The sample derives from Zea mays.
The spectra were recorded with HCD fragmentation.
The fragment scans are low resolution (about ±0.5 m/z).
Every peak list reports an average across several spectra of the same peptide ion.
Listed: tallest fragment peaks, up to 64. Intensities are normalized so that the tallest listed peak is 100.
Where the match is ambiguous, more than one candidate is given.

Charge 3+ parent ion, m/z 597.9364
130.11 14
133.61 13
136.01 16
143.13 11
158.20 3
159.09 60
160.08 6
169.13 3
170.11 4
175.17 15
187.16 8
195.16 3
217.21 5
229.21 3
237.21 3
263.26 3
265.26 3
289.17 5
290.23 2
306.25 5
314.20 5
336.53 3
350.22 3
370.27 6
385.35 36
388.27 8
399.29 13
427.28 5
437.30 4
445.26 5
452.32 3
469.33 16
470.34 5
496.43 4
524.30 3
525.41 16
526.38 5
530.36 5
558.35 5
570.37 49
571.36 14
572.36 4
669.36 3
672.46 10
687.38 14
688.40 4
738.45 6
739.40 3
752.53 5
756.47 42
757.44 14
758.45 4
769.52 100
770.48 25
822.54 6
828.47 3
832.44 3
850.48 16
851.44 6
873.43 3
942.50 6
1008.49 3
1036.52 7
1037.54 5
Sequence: YSHGIEYWWTYMR, 99%
Elemental formula: C86H110N20O21S
Share of listed intensity explained: 48%
Bonds covered: 10 of 12
Ions assigned: {"y1+": 175.17, "y2+": 306.25, "y3+": 469.33, "y4+": 570.37, "y5+": 756.47, "y6+": 942.50, "b3+": 388.27, "b4+": 445.26, "b5+": 558.35, "b6+": 687.38, "b7+": 850.48, "b8+": 1036.52, "y1-NH3+": 158.20, "y3-NH3+": 452.32, "y5-H2O+": 738.45, "b3-H2O+": 370.27, "b4-H2O+": 427.28, "b6-H2O+": 669.36, "b7-H2O+": 832.44, "a5+": 530.36, "Imm-W": 159.09, "y3+ 13C": 470.34, "y4+ 13C": 571.36, "b6+ 13C": 688.40, "y5+ 13C": 757.44, "b7+ 13C": 851.44, "b8+ 13C": 1037.54}